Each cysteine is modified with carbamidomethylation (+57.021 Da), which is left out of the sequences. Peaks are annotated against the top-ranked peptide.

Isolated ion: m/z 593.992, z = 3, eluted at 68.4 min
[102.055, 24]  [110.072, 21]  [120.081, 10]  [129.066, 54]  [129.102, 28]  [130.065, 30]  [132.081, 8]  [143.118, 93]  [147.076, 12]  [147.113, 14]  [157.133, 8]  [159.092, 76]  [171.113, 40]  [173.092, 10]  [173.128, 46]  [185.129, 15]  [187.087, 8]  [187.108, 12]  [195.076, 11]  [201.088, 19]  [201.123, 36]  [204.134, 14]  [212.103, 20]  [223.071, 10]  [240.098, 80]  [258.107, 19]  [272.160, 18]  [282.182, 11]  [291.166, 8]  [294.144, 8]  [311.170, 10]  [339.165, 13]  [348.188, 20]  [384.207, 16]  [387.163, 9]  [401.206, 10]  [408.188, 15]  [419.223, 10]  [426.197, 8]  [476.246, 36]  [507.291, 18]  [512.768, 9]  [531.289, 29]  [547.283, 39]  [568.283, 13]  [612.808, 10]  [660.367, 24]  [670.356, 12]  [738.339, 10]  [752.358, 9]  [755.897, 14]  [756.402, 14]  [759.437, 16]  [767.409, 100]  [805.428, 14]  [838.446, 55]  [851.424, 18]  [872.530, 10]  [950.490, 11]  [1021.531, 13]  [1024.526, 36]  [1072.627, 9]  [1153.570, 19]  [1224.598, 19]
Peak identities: y1 +K (147.113) | y2 +G (204.134) | y3 +S (291.166) | y4 +G (348.188) | y5 +A (419.223) | y6 +G (476.246) | y7 +A (547.283) | y8 +L (660.367) | y9 +V (759.437) | y12 +SLL (1072.627) | y16(2+) (755.897) | y17(2+) +V (805.428) | b2 +AV (171.113) | b10 (1021.531) | y1-H2O (129.102) | y2-NH3 (187.108) | a2 (143.118) | E immonium (102.055) | H immonium (110.072) | y16(2+) M+1 (756.402)
Shortlist:
- AVVN(+0.98)GEHSLLVLAGAGSGK (prob. 90%)
Modifications: deamidation on N4; Calculated monoisotopic mass: 1778.9527 Da; Backbone bonds with an ion: 12 of 18; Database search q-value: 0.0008; Residues whose order the peaks leave open: A1-V2, N4-H7, S8-L10

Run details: Proteins were subjected to digestion with trypsin. Note that the data were acquired on Q Exactive HF with HCD fragmentation.